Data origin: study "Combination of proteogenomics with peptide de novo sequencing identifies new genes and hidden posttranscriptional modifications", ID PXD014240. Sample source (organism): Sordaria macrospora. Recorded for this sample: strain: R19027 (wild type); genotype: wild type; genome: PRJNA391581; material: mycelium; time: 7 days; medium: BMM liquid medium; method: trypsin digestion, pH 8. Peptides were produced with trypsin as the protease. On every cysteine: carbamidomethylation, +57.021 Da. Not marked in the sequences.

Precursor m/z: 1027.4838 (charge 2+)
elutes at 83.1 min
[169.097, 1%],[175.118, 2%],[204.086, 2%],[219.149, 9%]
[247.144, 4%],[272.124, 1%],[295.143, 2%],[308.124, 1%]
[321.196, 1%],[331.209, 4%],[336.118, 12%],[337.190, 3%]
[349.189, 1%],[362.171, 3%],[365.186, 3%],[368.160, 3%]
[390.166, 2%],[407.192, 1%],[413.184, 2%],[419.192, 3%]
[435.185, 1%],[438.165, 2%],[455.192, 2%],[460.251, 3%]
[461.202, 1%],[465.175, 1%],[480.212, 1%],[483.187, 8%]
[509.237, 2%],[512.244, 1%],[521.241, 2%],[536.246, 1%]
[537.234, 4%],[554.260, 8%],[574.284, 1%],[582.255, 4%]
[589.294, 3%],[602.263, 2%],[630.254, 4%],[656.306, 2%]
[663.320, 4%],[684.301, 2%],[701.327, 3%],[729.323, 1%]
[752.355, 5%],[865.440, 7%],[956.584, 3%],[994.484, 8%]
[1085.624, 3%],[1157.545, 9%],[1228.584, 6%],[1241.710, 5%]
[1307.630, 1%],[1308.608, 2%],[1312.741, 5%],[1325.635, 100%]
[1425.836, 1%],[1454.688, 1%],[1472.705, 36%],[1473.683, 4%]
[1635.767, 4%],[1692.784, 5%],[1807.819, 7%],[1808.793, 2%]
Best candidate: FVDGYFPAYELYEEGVR
Probability: 99%
PTMs: none
Calculated monoisotopic mass: 2052.9469 Da
Precursor error: +3.0 ppm
Matched intensity: 80%
Bond coverage: 14 of 16
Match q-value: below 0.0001
Protein: SRP54-type proteins GTP-binding domain-containing protein (SMACR_09270, A0A8S8ZII5)
Protein's organism: Sordaria macrospora
What each peak is:
| m/z | ion |
|---|---|
| 1325.635 | y11 |
| 1472.705 | y12 |
| 336.118 | internal-DGY |
| 1157.545 | y9 |
| 219.149 | a2 |
| 483.187 | internal-DGYF |
| 994.484 | y8 |
| 554.260 | a5 |
| 1807.819 | y15 |
| 865.440 | y7 |
| 1228.584 | y10 |
| 1692.784 | y14 |
| 752.355 | y6 |
| 331.209 | y3 |
| 1635.767 | y13 |
| 582.255 | b5 |
| 663.320 | y11^2 |
| 247.144 | b2 |
| 460.251 | y4 |
| 368.160 | internal-GYF |
| 362.171 | b3 |
| 419.192 | b4 |
| 589.294 | y5 |
| 701.327 | a6 |
| 175.118 | y1 |
| 1308.608 | y11-NH3 |
| 1454.688 | y12-H2O |
| 1307.630 | y11-H2O |
| 461.202 | internal-PAYE |
| 169.097 | internal-PA |
| 574.284 | internal-PAYEL |
| 272.124 | internal-VDG |
| 729.323 | b6 |
| 435.185 | internal-VDGY |